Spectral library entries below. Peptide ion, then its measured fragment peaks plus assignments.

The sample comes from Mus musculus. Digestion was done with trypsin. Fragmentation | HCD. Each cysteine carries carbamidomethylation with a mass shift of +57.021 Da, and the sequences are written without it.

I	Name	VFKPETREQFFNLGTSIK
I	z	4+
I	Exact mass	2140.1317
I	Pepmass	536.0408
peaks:
103.055 5
120.081 100 = immonium F
129.102 88 = y1-H2O
130.086 6 = y1-NH3
135.522 2
147.113 17 = y1
167.055 7
173.129 7
200.139 2
210.088 2
219.149 12 = a2
228.098 10
231.150 5
247.144 5 = b2
260.197 6 = y2
276.171 9 = internal FK
299.062 41
313.187 2
341.183 4
344.976 4
347.230 7 = y3
359.028 2
415.037 9
448.276 4 = y4
494.765 2
505.299 20 = y5
508.761 5
558.296 4 = b9^2+
618.382 6 = y6
631.828 2 = b10^2+
632.330 2 = b10^2+ 13C
713.357 2
715.397 2 = y7-NH3
741.352 11 = internal PETREQ
860.427 8
869.447 2
888.424 8
1007.490 4
1035.484 2
1149.534 9
Estimated probability: 99%

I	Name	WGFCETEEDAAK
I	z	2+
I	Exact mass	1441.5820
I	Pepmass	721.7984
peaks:
102.618 5
105.530 6
110.072 42
112.090 6
112.335 5
120.081 75 = immonium F
129.102 80 = y1-H2O
130.065 63
130.086 12 = y1-NH3
132.081 29
133.043 7 = immonium C(cam)
135.542 11
136.076 12
147.113 34 = y1
157.076 6
159.092 100 = immonium W
170.060 56
174.965 6
180.298 6
207.113 8
218.149 10 = y2
227.082 22
235.119 6
244.108 30 = b2
252.150 6
285.711 6
289.187 23 = y3
290.080 8 = internal CE
346.154 6
391.176 13 = b3
402.014 7
404.213 22 = y4
423.262 6
448.212 6
486.660 6
618.308 7
763.344 26 = y7
1256.502 9 = y11
Estimated probability: 99%

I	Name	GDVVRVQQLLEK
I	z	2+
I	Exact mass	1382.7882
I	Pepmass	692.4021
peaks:
100.338 5
102.055 8 = immonium E
120.081 18
129.103 70 = y1-H2O
130.087 62 = y1-NH3
135.051 8
135.056 6
147.113 94 = y1
203.118 7
240.135 27
243.133 7 = internal LE
258.145 67 = y2-H2O
272.124 18 = b3
276.156 34 = y2
386.227 7
389.241 31 = y3
432.739 9 = b8-H2O^2+
441.744 38 = b8^2+
502.324 8 = y4
512.292 5 = internal RVQQ
527.293 10 = b5
598.366 5 = a6
606.377 20 = y10^2+
611.363 5
626.364 6 = b6
710.430 6
754.421 32 = b7
771.448 6
854.481 18 = a8
882.483 100 = b8
908.602 16
967.567 58 = a9
995.566 85 = b9
1080.652 44 = a10
1108.649 48 = b10
1193.690 6
1209.694 25 = a11
1237.695 29 = b11
1260.482 5
1265.147 6
Estimated probability: 99%

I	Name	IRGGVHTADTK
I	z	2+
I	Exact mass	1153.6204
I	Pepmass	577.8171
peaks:
110.072 41 = immonium H
115.087 5
129.102 85 = y1-H2O
130.086 35 = y1-NH3
147.113 51 = y1
230.150 19 = y2-H2O
248.161 100 = y2
253.166 19 = b2-NH3
270.192 5 = b2
288.119 10 = internal TAD
296.688 38
310.685 44 = b6^2+
338.206 22
339.195 9
352.204 41 = b7-H2O^2+
361.209 41 = b7^2+
363.188 19 = y3
373.724 13
387.721 13 = b8-H2O^2+
396.729 6 = b8^2+
398.753 5
425.178 5 = internal HTAD
434.224 12 = y4
445.235 24 = b9-H2O^2+
454.241 65 = b9^2+
455.309 28 = a5
483.304 27 = b5
495.760 16 = b10-H2O^2+
535.272 6 = y5
568.813 22 = precursor-H2O^2+
592.367 16 = a6
603.335 5 = b6-NH3
620.363 35 = b6
693.412 11
720.428 10
764.451 17 = a8
792.448 6 = b8
835.488 14
890.448 6 = b9-NH3
907.475 77 = b9
Estimated probability: 99%